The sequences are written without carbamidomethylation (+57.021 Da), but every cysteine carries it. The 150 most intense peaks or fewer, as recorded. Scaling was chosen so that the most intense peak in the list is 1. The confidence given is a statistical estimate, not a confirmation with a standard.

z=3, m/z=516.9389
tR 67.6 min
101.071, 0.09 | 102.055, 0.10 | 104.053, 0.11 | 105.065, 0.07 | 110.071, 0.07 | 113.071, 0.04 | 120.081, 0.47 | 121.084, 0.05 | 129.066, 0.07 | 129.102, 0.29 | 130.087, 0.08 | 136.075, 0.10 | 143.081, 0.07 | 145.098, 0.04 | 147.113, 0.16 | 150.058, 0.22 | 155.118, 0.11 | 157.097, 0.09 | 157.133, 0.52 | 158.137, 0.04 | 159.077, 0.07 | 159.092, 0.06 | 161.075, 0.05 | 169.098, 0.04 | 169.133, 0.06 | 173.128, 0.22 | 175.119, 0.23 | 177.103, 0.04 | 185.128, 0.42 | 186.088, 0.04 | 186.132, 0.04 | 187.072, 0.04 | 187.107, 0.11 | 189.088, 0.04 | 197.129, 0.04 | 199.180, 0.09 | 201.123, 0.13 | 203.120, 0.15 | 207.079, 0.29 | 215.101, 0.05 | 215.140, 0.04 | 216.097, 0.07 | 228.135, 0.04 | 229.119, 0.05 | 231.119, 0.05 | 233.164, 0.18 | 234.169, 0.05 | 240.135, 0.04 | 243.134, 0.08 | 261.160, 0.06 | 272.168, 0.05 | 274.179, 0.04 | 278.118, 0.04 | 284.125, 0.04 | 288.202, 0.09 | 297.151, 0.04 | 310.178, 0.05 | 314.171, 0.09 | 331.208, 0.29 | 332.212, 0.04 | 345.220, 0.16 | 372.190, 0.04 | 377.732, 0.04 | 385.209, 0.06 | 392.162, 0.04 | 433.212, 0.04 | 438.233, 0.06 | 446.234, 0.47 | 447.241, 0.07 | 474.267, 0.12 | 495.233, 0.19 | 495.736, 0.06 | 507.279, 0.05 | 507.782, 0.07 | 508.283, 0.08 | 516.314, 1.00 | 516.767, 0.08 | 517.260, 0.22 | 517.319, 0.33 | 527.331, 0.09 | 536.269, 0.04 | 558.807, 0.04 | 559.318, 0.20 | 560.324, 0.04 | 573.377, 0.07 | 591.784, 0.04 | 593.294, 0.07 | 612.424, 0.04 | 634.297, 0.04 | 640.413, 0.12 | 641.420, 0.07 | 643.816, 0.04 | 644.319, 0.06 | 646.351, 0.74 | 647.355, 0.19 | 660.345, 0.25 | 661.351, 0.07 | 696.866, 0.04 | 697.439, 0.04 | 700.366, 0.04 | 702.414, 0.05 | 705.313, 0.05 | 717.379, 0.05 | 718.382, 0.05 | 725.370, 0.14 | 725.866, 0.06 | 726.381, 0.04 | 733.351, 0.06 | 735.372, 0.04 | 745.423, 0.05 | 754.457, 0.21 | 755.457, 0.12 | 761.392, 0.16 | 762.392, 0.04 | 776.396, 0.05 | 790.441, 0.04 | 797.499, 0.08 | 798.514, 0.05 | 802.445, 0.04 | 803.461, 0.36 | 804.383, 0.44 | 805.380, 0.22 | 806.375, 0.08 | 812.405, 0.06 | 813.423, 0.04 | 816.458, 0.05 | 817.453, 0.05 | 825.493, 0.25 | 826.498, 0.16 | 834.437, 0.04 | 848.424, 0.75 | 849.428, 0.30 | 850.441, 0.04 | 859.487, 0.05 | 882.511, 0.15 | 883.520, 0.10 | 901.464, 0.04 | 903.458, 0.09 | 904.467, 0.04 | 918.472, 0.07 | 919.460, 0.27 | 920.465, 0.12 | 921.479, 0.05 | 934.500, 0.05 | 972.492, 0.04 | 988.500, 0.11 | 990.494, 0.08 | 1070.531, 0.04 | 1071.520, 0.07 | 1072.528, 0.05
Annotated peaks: 175.119 [y1] | 331.208 [y3] | 446.234 [y4] | 559.318 [y5] | 646.351 [y6] | 745.423 [y7] | 816.458 [y8] | 988.500 [y10] | 558.807 [y11^2+] | 696.866 [y13^2+] | 725.370 [y14^2+] | 157.097 [b2] | 433.212 [b4] | 733.351 [b7] | 804.383 [b8] | 903.458 [b9] | 990.494 [b10] | 129.102 [a2] | 776.396 [a8] | 372.190 [internal KGDA] | 385.209 [internal IN[+0.9840]GV] | 102.055 [Imm-E] | 120.081 [Imm-F] | 121.084 [Imm-F isotope] | 332.212 [y3 isotope] | 447.241 [y4 isotope] | 560.324 [y5 isotope] | 647.355 [y6 isotope] | 725.866 [y14^2+ isotope] | 805.380 [b8 isotope] | 904.467 [b9 isotope]
Putative peptide: VGFEKGDAVSIN[+0.9840]GVR
Match probability: 99%
Other candidates: n/a
Mods: deamidation on N12; Elemental formula: C67H109N19O23; Monoisotopic mass: 1547.7944 Da; Share of listed intensity explained: 28%; Cleavages seen: 11 of 14; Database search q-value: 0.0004; Precursor neutral mass: 1547.795 Da

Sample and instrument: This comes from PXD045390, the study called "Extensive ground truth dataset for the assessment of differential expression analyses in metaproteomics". Digestion: trypsin. Run on Orbitrap Exploris 480, fragmented with HCD.